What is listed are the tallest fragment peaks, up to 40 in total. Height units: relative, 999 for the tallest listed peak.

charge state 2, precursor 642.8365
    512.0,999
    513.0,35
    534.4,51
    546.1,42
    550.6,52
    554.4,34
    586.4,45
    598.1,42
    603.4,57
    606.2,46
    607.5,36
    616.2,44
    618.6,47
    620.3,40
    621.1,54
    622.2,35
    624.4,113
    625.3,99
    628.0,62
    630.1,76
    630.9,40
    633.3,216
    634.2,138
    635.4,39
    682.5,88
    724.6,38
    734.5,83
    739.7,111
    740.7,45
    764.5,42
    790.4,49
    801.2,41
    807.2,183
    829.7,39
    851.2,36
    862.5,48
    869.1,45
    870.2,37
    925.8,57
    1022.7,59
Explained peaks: y9^2 at 512.0; b5 at 603.4; y6 at 682.5; y7 at 739.7; y7 13C at 740.7; y9 at 1022.7
Leading candidate: DFPWGPDPLLK, 85%; alternatively something unlisted, 15%
PTMs: none
Elemental formula: C63H89N13O16
Calculated monoisotopic mass: 1283.6550 Da
Mass error: +2.7 ppm
Intensity explained: 39%
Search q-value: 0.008
Species: Selaginella moellendorffii
Neutral mass: 1283.658 Da

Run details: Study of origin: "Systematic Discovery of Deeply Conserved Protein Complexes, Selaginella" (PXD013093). Origin (species): Selaginella moellendorffii. Sample details: run type: fraction series; material: green tissue; extract: native protein extract, size exclusion chromatography; fraction: SEC fraction 04. Proteins were cut into peptides with trypsin. The mass spectrometer was Orbitrap Fusion Lumos. MS2 resolution: low (0.5 m/z tolerance).